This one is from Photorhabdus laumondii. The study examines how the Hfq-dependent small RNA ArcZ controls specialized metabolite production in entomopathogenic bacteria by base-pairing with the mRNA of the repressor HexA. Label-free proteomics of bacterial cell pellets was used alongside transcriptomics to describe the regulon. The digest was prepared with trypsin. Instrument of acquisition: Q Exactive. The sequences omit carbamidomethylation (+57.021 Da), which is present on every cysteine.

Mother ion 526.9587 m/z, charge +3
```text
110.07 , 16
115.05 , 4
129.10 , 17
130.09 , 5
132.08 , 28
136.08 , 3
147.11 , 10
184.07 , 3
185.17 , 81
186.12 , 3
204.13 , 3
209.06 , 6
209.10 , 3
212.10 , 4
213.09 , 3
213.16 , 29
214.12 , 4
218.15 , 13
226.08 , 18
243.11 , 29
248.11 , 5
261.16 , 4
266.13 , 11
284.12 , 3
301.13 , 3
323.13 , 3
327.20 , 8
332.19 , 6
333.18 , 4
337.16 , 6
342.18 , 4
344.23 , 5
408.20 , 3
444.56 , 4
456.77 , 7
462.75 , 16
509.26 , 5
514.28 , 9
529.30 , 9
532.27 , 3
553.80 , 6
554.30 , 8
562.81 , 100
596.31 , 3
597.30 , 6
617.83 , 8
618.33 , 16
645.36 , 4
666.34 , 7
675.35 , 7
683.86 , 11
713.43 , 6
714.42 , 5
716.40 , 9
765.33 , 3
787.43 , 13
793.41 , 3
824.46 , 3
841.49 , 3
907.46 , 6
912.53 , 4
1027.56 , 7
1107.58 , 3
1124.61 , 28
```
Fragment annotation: 147.11 = y1, 218.15 = y2, 332.19 = y3, 713.43 = y7, 841.49 = y8, 912.53 = y9, 456.77 = y9²⁺, 1027.56 = y10, 514.28 = y10²⁺, 1124.61 = y11, 562.81 = y11²⁺, 683.86 = y13²⁺, 213.16 = b2, 327.20 = b3, 129.10 = y1-H2O, 130.09 = y1-NH3, 824.46 = y8-NH3, 1107.58 = y11-NH3, 554.30 = y11-NH3²⁺, 618.33 = y12-NH3²⁺, 675.35 = y13-NH3²⁺, 185.17 = a2, 186.12 = GK internal, 213.09 = PN(deam) internal, 214.12 = VN internal, 243.11 = NQ internal, 284.12 = PN(deam)A internal, 342.18 = VNQ internal, 597.30 = PN(deam)AQGK internal
Matches:
#1 LVNQPN(deam)AQGKPVNAK - 95%
Error: +1.1 ppm
Cleavages seen: 10 of 14
Protein: Membrane-bound lytic murein transglycosylase A (mltA, A0A6L9JLL9)
Location: 42-56
Organism: Photorhabdus laumondii